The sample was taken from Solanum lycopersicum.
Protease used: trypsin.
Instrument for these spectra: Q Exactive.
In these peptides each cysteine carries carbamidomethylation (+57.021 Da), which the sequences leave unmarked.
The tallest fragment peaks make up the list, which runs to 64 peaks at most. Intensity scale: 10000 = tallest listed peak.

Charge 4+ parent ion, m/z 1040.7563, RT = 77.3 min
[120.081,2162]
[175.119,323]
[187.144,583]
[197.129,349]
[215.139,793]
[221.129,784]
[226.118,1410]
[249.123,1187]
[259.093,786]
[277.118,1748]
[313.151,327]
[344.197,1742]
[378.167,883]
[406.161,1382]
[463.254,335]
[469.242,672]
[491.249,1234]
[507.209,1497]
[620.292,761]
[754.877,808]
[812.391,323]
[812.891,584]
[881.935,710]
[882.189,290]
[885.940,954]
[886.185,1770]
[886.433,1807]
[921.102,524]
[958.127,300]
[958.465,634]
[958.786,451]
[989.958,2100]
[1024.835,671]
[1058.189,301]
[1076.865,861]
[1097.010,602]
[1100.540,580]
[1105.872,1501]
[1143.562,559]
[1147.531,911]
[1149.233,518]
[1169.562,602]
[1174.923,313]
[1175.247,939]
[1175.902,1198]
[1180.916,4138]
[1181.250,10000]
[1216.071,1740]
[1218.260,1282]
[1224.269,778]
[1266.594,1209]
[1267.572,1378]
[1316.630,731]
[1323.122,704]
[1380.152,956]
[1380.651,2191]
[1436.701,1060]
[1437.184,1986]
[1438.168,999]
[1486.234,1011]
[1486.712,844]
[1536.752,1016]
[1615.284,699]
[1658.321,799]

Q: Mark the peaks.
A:
175.12: y1
754.88: y13²⁺
812.39: y14²⁺
989.96: y17²⁺
1097.01: y19²⁺
1147.53: y20²⁺
1216.07: y21²⁺
1266.59: y22²⁺
1323.12: y23²⁺
1380.15: y24²⁺
1436.70: y25²⁺
958.13: y25³⁺
1536.75: y27²⁺
1024.84: y27³⁺
1076.87: y29³⁺
1658.32: y30²⁺
1105.87: y30³⁺
1180.92: y32³⁺
215.14: b2
491.25: b4
620.29: b5
1486.23: b26²⁺
197.13: b2-H2O
344.20: b3-H2O
187.14: a2
463.25: a4
313.15: int. PQS
378.17: int. TFE
406.16: int. FEE
469.24: int. PQSGV
507.21: int. TFEE
120.08: Imm-F
812.89: y14²⁺ 13C
958.47: y25³⁺ 13C
1181.25: y32³⁺ 13C
1380.65: y24²⁺ 13C

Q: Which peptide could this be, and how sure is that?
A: ITFEEPQSGVTVINLTHTDVPEEDRYGNATVVENTER [secure]

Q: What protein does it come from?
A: Activator of Hsp90 ATPase AHSA1-like N-terminal domain-containing protein (LOC101256232, A0A3Q7IJV9), residues 297 to 333.